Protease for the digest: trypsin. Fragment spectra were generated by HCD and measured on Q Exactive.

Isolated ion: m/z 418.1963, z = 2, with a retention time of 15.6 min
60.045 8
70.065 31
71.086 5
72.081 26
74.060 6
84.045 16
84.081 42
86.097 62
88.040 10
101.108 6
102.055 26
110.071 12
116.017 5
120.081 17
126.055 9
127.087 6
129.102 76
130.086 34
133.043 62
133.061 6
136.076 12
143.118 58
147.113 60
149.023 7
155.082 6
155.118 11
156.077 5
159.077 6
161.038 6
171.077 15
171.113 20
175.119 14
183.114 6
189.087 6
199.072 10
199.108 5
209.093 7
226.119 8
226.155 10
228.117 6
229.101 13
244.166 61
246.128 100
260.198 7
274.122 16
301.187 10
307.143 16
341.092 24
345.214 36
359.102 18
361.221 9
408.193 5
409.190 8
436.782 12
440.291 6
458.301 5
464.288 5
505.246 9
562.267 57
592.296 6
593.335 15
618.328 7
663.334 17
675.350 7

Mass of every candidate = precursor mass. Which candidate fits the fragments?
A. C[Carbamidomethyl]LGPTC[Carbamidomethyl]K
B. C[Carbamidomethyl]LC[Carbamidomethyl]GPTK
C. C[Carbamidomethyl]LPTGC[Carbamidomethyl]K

Final answer: A, C[Carbamidomethyl]LGPTC[Carbamidomethyl]K. b and y ions matched in the spectrum: 7 for A, 5 for B and 5 for C.

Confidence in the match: 99%
Fragment ions:
70.065,immonium P
74.060,immonium T
84.081,immonium K-NH3
86.097,immonium L/I
101.108,immonium K
129.102,y1-H2O
130.086,y1-NH3
133.043,a1
147.113,y1
246.128,a2
274.122,b2
307.143,y2
408.193,y3
409.190,p-H2O++
505.246,y4
562.267,y5
675.350,y6